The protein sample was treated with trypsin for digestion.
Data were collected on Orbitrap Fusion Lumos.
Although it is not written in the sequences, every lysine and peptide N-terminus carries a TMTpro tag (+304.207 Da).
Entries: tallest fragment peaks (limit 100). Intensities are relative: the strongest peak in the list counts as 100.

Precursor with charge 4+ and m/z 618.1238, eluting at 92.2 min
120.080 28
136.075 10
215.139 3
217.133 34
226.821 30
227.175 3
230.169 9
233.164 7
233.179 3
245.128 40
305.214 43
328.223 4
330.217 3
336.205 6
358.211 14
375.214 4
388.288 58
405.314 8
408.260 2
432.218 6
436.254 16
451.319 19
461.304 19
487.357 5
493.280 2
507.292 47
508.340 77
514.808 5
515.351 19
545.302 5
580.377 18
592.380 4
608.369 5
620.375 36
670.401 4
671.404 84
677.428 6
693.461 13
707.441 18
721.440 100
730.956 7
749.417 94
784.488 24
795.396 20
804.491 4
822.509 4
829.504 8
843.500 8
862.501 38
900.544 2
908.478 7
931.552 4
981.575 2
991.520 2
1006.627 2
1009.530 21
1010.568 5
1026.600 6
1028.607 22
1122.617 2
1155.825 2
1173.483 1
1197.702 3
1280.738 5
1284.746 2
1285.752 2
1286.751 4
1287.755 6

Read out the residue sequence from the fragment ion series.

The 4+ precursor at m/z 618.1238 corresponds to a neutral mass of 2468.466 Da.

The y-ion series, read from the C-terminus, with a start of 19.018 (water plus a proton):
y1 451.319: +432.301 = K(+304.21)
y2 508.340: +57.021 = G
y3 671.404: +163.064 = Y
y4 784.488: +113.084 = L/I
y5 931.552: +147.064 = F
y6 1028.607: +97.055 = P
Step from the final y ion to the whole peptide (MH+): 1440.87 = an unresolved gap

b ladder (N-terminus first), start = proton (1.007):
b1 436.254: +435.247 = M with the terminal +304.21
b2 507.292: +71.038 = A
b3 620.375: +113.083 = L/I
b4 749.417: +129.042 = E
b5 862.501: +113.084 = L/I

Given the precursor mass, the b ion at 862.501 and the y ion at 1028.607 break bonds that are 579.37 apart: a gap consistent with F + K(+304.21)

Sequence with mass gaps: MALEL(579.37 Da)PFLYGK. Any L could be I.

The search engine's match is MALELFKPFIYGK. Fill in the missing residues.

FK(tmtpro) accounts for the 579.37 gap (calc. 579.371).
Total: 2468.469 Da calculated, 2468.466 Da from the precursor.

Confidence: confident
Assigned peaks: 451.319 y1, 508.340 y2, 671.404 y3, 336.205 y3 2+, 784.488 y4, 931.552 y5, 1028.607 y6, 514.808 y6 2+, 730.956 y7 2+, 804.491 y8 2+, 436.254 b1, 507.292 b2, 620.375 b3, 749.417 b4, 862.501 b5, 721.440 b7 2+, 843.500 b9 2+, 981.575 b11 2+, 408.260 a1, 592.380 a3, 217.133 int PF-CO, 245.128 int PF, 358.211 int PFI, 580.377 int FK, 677.428 int FKP, 693.461 int LFK, 120.080 imm F, 136.075 imm Y, 305.214 tag ion